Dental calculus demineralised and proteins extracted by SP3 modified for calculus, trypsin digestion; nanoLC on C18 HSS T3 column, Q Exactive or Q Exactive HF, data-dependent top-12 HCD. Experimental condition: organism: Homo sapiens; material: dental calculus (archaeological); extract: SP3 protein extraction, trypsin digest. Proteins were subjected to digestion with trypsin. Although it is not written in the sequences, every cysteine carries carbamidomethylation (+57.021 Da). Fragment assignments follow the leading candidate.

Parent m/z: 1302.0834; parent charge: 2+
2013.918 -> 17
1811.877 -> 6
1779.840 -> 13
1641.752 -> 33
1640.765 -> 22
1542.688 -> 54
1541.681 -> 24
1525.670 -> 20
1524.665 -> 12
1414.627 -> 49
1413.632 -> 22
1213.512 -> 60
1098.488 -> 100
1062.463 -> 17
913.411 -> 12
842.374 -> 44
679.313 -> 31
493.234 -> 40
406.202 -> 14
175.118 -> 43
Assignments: 175.118 is y1, 406.202 is y4, 493.234 is y5, 679.313 is y6, 842.374 is y7, 913.411 is y8, 1062.463 is b11, 1098.488 is y11, 1213.512 is y12, 1413.632 is y14, 1524.665 is y15-NH3, 1525.670 is y15-NH3 M+1, 1541.681 is y15, 1640.765 is y16
Peptide call: GFADAESDGIVQISN(+0.98)GGAAYWSGSSR
Est. probability: 90%
Other contenders: none found
Calculated mass: 2602.1572 Da
Intensity explained: 73%
Bond coverage: 11 of 25
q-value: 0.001
Measured neutral mass: 2602.152 Da